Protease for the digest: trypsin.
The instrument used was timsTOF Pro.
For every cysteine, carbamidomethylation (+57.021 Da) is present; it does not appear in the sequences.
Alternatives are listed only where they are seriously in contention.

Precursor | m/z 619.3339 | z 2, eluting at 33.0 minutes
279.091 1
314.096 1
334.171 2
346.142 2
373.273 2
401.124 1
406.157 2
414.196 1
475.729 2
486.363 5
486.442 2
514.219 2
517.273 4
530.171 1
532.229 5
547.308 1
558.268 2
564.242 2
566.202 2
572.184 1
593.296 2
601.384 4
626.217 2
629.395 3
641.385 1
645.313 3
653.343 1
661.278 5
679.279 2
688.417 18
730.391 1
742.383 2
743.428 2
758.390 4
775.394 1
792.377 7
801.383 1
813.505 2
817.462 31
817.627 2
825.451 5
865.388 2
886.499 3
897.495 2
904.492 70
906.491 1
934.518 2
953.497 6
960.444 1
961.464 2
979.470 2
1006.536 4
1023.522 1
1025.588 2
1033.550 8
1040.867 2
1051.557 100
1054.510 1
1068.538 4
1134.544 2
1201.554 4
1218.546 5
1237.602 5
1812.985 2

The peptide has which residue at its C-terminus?
Lysine [K].

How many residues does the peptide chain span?
11 amino acid residues.

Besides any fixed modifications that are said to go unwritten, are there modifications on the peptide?
The answer is no.

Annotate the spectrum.
373.27 [y3]; 486.36 [y4]; 601.38 [y5]; 688.42 [y6]; 817.46 [y7]; 904.49 [y8]; 1051.56 [y9]; 334.17 [b3]; 865.39 [b8]; 1033.55 [y9-H2O]; 517.27 [y9-H2O++]; 532.23 [b5-H2O]

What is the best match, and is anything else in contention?
  SVFSESDILLK	0.99